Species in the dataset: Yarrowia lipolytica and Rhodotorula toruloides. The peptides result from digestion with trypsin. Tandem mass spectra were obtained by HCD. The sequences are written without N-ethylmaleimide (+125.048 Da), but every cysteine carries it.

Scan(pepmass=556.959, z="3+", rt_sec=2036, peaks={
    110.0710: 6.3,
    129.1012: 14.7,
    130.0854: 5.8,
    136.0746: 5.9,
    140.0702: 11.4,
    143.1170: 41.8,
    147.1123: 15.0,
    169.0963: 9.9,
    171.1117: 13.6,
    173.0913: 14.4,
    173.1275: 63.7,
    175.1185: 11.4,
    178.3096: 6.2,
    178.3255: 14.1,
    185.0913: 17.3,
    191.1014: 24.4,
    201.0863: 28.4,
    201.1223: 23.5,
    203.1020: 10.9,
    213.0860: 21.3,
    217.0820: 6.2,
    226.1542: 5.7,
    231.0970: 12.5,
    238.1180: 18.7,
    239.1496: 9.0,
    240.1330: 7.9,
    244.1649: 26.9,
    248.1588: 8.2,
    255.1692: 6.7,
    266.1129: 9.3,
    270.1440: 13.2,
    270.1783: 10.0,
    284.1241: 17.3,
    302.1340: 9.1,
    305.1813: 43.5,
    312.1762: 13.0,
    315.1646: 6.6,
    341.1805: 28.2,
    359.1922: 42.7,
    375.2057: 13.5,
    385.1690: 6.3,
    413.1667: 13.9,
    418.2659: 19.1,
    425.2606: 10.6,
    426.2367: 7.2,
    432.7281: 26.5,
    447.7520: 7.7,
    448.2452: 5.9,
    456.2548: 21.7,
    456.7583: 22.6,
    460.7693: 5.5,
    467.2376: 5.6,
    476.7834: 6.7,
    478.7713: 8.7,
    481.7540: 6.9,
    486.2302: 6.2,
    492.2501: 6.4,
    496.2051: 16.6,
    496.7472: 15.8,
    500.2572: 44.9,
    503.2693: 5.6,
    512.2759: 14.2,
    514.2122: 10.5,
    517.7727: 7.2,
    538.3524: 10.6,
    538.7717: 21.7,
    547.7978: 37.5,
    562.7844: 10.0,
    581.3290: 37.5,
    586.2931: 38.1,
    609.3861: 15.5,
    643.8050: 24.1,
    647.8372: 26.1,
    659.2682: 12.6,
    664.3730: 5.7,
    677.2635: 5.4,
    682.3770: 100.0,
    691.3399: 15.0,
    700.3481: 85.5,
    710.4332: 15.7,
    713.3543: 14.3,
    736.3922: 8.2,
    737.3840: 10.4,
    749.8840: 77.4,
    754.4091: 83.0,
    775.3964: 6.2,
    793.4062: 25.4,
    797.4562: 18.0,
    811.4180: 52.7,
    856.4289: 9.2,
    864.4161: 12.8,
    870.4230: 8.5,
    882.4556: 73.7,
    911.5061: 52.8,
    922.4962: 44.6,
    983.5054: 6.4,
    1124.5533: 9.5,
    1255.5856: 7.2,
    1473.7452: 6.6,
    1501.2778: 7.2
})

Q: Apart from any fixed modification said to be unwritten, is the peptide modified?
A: No modifications to list.

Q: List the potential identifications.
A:
1) GLVLDHGPRHPDMPK, probability 0.99

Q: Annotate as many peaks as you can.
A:
110.0710: imm. H
129.1012: y1-H2O
130.0854: y1-NH3
143.1170: a2
147.1123: y1
171.1117: b2
226.1542: y2-H2O
244.1649: y2
270.1783: b3
375.2057: y3
467.2376: y12^3
500.2572: y13^3
586.2931: y10^2
643.8050: y11^2
647.8372: b12^2
691.3399: y12-H2O^2
700.3481: y12^2
713.3543: b13^2
749.8840: y13^2